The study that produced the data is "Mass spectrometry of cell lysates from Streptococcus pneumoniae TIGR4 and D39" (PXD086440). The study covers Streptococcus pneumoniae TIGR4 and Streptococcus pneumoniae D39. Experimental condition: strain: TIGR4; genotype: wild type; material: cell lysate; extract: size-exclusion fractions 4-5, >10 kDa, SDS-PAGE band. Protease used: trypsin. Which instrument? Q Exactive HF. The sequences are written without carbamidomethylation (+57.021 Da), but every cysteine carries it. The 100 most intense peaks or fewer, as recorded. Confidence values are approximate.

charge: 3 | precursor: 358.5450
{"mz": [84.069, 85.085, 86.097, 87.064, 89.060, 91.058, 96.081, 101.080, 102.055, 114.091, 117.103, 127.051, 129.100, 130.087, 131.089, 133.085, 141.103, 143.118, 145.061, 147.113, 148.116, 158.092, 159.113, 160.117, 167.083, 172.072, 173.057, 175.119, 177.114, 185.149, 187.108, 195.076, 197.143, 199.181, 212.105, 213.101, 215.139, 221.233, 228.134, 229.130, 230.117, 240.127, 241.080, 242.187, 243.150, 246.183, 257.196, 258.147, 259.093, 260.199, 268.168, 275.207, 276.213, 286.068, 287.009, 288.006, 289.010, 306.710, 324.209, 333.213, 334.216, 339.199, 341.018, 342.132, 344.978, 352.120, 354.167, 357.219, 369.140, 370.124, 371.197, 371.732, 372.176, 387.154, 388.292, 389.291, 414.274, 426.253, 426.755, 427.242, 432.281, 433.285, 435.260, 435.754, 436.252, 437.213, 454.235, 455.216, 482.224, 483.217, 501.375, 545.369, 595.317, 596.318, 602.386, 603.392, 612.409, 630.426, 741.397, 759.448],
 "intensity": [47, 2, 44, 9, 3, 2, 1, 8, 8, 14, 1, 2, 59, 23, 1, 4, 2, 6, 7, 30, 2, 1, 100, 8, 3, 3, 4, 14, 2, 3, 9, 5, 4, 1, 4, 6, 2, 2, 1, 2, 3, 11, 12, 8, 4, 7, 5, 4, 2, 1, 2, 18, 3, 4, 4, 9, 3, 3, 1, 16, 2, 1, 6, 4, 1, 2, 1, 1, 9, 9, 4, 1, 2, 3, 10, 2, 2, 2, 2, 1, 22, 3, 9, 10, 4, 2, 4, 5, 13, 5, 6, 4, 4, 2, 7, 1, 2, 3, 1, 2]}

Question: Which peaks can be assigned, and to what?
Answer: 86.097 = imm. L/I; 102.055 = imm. E; 130.087 = y1-NH3; 131.089 = y1-NH3 M+1; 147.113 = y1; 148.116 = y1 M+1; 159.113 = a2; 160.117 = a2 M+1; 187.108 = b2; 257.196 = y2-H2O; 275.207 = y2; 276.213 = y2 M+1; 306.710 = y5-H2O²⁺; 354.167 = int(EEI-H2O); 369.140 = int(QEE-H2O); 372.176 = int(EEI); 387.154 = int(QEE); 388.292 = y3; 435.260 = y7-H2O²⁺; 435.754 = y7-NH3²⁺; 436.252 = y7-NH3²⁺ M+1; 501.375 = y4; 612.409 = y5-H2O; 630.426 = y5

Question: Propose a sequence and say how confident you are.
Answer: SVQEEIIKK
Estimated confidence: high
Other candidates: none in contention
Likely co-fragmented peptide: NGIVSVK/2 at m/z 358.72, with 172.072 = b2; 246.183 = y2; 333.213 = y3; 432.281 = y4; 545.369 = y5; 602.386 = y6